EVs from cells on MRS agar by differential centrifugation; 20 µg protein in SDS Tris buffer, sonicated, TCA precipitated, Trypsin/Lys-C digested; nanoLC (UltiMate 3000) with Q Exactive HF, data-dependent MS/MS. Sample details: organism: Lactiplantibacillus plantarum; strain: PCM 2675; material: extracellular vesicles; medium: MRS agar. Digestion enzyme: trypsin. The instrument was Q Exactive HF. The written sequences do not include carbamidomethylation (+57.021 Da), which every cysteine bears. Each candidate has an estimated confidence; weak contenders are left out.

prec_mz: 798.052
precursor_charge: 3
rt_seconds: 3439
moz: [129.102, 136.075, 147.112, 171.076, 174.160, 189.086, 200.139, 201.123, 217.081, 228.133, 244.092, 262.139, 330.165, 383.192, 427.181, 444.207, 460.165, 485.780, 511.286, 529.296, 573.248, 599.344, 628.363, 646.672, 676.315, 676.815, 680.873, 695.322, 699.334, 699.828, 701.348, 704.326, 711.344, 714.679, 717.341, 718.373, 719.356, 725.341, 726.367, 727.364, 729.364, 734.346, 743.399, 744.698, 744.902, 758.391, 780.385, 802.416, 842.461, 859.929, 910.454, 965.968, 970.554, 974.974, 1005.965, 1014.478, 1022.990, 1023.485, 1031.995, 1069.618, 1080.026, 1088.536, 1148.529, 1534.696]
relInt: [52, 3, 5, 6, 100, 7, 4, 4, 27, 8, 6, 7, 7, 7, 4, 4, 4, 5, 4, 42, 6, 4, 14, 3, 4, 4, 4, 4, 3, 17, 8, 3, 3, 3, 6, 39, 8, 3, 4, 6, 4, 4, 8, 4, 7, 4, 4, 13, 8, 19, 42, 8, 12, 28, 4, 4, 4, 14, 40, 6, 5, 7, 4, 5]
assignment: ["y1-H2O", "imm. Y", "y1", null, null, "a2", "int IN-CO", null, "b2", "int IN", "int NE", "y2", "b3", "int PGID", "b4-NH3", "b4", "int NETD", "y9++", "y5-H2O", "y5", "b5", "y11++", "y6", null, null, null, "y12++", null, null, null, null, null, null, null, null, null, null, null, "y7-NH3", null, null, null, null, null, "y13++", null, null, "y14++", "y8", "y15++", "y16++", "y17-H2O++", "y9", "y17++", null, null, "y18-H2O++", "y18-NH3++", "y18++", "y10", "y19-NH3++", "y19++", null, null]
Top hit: TDINETDDQYQVKVDVPGIDK (confident, 99%)
PTMs: none
Share of listed intensity explained: 62%
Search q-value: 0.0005
Observed mass: 2391.134 Da
Stretches of unproven order: T1-D2, V14-D15, P17-I19